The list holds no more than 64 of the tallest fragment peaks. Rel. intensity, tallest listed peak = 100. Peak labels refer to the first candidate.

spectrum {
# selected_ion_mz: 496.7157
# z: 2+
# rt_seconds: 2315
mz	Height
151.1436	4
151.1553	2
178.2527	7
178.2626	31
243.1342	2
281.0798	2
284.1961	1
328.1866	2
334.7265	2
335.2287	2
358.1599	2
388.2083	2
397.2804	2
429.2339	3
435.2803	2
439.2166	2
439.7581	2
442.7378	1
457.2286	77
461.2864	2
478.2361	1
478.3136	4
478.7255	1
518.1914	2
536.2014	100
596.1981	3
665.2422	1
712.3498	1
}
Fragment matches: y(2) +M[Oxidation]D at 281.0798; y(5) +PGT at 536.2014; y(6) +E at 665.2422; b(3) +VDL at 328.1866; b(4) +E at 457.2286; b(7) +PGT at 712.3498; y(5)-H2O at 518.1914; b(4)-H2O at 439.2166; a(4) at 429.2339; internal-LE at 243.1342; internal-DLE at 358.1599
Peptide call: VDLEPGTM[Oxidation]D (very likely, 90%)
Modifications: oxidation on M8; Observed mass: 991.417 Da

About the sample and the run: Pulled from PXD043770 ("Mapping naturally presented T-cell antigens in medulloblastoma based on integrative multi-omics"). Organism of origin: Homo sapiens. These are peptides measured without any protease digest. Spectra were acquired by CID fragmentation; the instrument was Orbitrap Fusion Lumos.